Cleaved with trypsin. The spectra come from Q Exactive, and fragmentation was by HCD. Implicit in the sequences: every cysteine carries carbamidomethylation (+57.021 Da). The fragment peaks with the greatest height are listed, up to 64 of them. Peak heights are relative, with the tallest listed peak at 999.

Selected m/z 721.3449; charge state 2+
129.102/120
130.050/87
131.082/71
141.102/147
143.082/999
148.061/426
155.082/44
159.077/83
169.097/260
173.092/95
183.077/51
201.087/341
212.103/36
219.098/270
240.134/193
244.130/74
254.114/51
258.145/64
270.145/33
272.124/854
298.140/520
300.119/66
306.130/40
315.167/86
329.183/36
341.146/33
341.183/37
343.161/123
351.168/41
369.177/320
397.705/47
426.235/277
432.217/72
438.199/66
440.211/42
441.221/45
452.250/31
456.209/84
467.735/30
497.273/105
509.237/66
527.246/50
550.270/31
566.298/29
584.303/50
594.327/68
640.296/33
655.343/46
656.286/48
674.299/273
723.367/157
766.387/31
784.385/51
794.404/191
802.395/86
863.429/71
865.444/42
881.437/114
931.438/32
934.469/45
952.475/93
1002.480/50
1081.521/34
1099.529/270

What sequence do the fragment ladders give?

The precursor at m/z 721.3449, charge 2+, has a neutral mass of 1440.675 Da.

y ions, from the C-terminus, starting at water plus a proton (19.018):
y1 148.061: +129.043 = E
y2 219.098: +71.037 = A
y3 306.130: +87.032 = S
y ion 674.299: +368.169 = a gap, not read here
y ion 802.395: +128.096 = K
y ion 931.438: +129.043 = E
y ion 1002.480: +71.042 = A
y ion 1099.529: +97.049 = P
The whole peptide (MH+) lies 342.15 above the last y ion, matching a gap, not read here

In the b series, reading runs from the N-terminus and begins at a proton (1.007):
b2 143.082: +142.075 = maybe A + A
b3 272.124: +129.042 = E
b4 343.161: +71.037 = A
b5 440.211: +97.050 = P
b7 640.296: +200.085 = a gap consistent with A + E
b9 865.444: +225.148 = a gap consistent with K + P

Between the cleavages of b 865.444 and y 674.299, by the precursor mass: 97.05 = P
Between the cleavages of b 865.444 and y 306.130, by the precursor mass: 271.12 = a gap consistent with D + R

Partial sequence: {142.075}EAPAEKP{271.12}SAE.

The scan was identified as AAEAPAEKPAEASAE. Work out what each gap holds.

142.075 = AA (calculated 142.074)
271.12 = AEA (calculated 271.117)
Whole peptide: calculated 1440.673 Da, measured 1440.675.

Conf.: secure
Interpreted peaks:
- 130.050: y(1)-18
- 131.082: AS-28 internal
- 141.102: AP-28 internal
- 143.082: b(2)
- 148.061: y(1)
- 159.077: AS internal
- 169.097: AP internal
- 201.087: y(2)-18
- 219.098: y(2)
- 240.134: APA internal
- 244.130: a(3)
- 254.114: b(3)-18
- 258.145: EK internal
- 272.124: b(3)
- 298.140: EAP internal
- 306.130: y(3)
- 315.167: a(4)
- 329.183: AEK internal
- 343.161: b(4)
- 369.177: AEAP internal
- 426.235: PAEK internal
- 440.211: b(5)
- 456.209: PAEAS internal
- 527.246: PAEASA internal
- 550.270: y(11)^2+
- 594.327: PAEKPA internal
- 640.296: b(7)
- 656.286: y(7)-18
- 674.299: y(7)
- 784.385: y(8)-18
- 802.395: y(8)
- 865.444: b(9)
- 931.438: y(9)
- 1002.480: y(10)
- 1081.521: y(11)-18
- 1099.529: y(11)